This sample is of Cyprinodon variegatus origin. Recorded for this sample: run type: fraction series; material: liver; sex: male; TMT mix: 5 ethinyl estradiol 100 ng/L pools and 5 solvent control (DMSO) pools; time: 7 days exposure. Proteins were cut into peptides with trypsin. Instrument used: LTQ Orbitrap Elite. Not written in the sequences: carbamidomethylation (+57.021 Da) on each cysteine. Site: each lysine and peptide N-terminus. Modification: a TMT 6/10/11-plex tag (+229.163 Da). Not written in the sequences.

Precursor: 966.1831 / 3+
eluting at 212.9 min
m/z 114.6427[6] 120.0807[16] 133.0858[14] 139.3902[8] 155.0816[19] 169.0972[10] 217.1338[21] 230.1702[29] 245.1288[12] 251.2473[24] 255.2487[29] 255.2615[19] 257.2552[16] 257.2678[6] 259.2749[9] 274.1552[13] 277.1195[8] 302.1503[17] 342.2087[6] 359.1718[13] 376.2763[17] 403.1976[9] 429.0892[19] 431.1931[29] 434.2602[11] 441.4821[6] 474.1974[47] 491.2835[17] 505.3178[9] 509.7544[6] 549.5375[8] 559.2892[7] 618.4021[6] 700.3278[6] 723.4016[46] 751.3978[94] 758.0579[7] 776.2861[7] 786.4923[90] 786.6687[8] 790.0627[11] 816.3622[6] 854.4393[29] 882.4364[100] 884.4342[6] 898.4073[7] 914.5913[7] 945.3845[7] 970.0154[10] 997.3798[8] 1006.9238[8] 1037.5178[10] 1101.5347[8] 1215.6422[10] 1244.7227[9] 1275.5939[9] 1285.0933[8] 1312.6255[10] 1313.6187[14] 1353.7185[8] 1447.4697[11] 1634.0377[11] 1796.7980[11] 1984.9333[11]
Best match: GFGPYMPGFELVPFNDIPALEK
Match probability: 0.90
Elemental formula: C133[13C]8H208N26[15N]2O35S | Calculated monoisotopic mass: 2895.5287 Da | Mass error: -0.4 ppm | Matched intensity: 55% | Bonds covered: 9 of 21 | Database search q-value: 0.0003 | Precursor neutral mass: 2895.527 Da | Residues whose order the peaks leave open: G1-F2, P4-Y5, P7-E10, L11-I17, P18-A19
Assigned peaks: 120.08 -> immonium F | 230.17 -> intact tag | 302.15 -> internal FGP | 359.17 -> internal PFN | 376.28 -> y1 | 431.19 -> internal PGFE | 434.26 -> b2 | 474.20 -> internal PFND | 491.28 -> b3 | 505.32 -> y2 | 618.40 -> y3 | 723.40 -> a5 | 751.40 -> b5 | 786.49 -> y5 | 854.44 -> a6 | 882.44 -> b6 | 1312.63 -> b10 | 1313.62 -> b10 13C